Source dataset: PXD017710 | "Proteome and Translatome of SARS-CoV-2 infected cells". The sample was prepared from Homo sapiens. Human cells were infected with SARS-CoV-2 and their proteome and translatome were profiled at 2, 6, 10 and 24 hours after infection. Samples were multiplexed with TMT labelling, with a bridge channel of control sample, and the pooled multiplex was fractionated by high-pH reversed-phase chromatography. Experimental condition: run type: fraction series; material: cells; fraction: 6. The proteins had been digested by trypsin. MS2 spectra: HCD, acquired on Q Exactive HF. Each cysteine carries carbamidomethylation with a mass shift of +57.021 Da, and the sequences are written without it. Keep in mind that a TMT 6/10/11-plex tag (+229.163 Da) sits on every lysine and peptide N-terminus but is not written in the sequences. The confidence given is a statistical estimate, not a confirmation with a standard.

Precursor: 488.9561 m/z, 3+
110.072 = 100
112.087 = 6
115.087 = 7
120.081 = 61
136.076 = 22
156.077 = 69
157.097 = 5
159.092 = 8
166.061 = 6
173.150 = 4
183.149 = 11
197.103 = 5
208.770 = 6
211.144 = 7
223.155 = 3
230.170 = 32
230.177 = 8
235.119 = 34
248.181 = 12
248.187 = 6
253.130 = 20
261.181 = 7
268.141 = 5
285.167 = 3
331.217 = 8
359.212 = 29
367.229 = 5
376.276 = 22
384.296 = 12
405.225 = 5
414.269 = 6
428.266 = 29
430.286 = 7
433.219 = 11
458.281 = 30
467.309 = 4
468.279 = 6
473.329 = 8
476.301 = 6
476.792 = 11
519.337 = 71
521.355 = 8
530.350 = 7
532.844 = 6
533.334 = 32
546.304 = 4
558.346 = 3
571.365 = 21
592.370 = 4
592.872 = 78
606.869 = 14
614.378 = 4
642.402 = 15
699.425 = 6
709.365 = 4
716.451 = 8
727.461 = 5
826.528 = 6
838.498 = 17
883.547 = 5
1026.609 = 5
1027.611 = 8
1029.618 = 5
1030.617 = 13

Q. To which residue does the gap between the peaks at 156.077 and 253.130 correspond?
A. The interval measures 97.053 and matches proline (P), residue mass 97.053.

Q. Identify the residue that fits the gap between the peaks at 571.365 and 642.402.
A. A residue mass of 71.037, that of alanine (A), matches the observed gap of 71.037.

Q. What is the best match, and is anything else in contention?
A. {"EVLAGRPLFPH": 0.99}

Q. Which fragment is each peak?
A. 110.072: imm(H) | 156.077: y1 | 120.081: imm(F) | 235.119: y2-H2O | 230.170: intact tag | 533.334: b8²⁺ | 458.281: b2 | 428.266: b6²⁺ | 359.212: b1 | 571.365: b3 | 253.130: y2 | 838.498: b6-NH3 | 642.402: b4 | 606.869: b9²⁺ | 183.149: int. PL-CO | 476.792: b7²⁺ | 331.217: a1 | 430.286: a2 | 211.144: int. PL | 699.425: b5 | 468.279: b7-NH3²⁺ | 112.087: imm(R-NH3) | 285.167: int. AGR

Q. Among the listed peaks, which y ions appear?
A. y1 and y2.

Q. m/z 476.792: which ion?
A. m/z 476.792 is b7²⁺: the first 7 residues (EVLAGRP), charge 2+.